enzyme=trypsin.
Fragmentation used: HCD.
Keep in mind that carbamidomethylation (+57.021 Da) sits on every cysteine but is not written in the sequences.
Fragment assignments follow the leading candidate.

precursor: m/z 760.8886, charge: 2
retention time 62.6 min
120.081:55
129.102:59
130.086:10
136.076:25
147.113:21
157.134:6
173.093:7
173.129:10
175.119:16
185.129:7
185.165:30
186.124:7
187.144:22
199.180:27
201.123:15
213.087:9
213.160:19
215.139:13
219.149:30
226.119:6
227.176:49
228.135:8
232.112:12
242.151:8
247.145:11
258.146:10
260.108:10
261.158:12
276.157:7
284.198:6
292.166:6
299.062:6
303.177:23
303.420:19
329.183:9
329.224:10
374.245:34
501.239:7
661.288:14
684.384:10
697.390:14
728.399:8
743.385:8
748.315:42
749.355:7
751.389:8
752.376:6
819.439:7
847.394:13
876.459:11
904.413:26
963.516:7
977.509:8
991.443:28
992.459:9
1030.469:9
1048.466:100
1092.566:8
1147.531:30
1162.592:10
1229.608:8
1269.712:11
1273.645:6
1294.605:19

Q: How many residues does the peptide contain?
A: It contains 16 residues.

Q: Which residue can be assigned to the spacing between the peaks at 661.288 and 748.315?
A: gap=87.027; residue=serine (S); residue mass=87.032

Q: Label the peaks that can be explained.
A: 175.119 -> y1 +R | 303.177 -> y3 +GA | 661.288 -> y7 | 748.315 -> y8 +S | 847.394 -> y9 +V | 904.413 -> y10 +G | 991.443 -> y11 +S | 1048.466 -> y12 +G | 1147.531 -> y13 +V | 1294.605 -> y14 +F | 227.176 -> b2 +LL | 374.245 -> b3 +F | 199.180 -> a2 | 752.376 -> prec-NH3^2+ | 219.149 -> FV-CO internal | 247.145 -> FV internal | 261.158 -> LF internal | 120.081 -> imm(F)

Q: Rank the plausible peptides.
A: LLFVGSGVSGGEDGAR, probability 99%

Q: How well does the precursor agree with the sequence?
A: The calculated m/z comes out at 760.8888, for an error of -0.3 ppm.

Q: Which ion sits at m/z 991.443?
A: The peak at m/z 991.443 is y11: the last 11 residues (SGVSGGEDGAR), charge 1+.

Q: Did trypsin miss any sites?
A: Zero missed sites.